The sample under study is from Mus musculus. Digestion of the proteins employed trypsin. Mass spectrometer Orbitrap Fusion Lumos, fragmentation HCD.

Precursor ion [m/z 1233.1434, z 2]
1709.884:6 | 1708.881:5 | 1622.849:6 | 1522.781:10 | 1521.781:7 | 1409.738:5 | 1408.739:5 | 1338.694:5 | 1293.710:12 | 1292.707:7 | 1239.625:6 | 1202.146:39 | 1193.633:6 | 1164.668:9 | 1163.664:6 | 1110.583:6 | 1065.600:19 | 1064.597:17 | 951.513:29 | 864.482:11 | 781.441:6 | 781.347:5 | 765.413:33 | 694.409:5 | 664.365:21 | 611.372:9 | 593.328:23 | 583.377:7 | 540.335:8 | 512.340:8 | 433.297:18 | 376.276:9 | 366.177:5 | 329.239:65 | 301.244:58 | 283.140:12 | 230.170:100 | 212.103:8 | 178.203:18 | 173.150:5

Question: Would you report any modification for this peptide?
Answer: Yes, namely a TMT 6/10/11-plex tag on the N-terminus, oxidation on M5, carbamidomethylation on C17 and a TMT 6/10/11-plex tag on K19.

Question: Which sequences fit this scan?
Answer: (tmt)-VPNAM(ox)SVNDEVLSVTAC(cam)GK(tmt)
ID confidence: 99%
Lower-ranked matches: none close

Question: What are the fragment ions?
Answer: {"212.103": "int PN", "230.170": "whole tag", "283.140": "int PNA", "301.244": "a1", "329.239": "b1", "376.276": "y1", "433.297": "y2", "512.340": "a3", "540.335": "b3", "583.377": "a4", "593.328": "y3", "611.372": "b4", "664.365": "y4", "694.409": "b5-CH4SO", "765.413": "y5", "781.441": "b6-CH4SO", "864.482": "y6", "951.513": "y7", "1064.597": "y8", "1065.600": "y8 13C", "1163.664": "y9", "1164.668": "y9 13C", "1292.707": "y10", "1521.781": "y12", "1522.781": "y12 13C"}

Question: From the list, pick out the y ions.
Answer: y1, y2, y3, y4, y5, y6, y7, y8, y9, y10 and y12.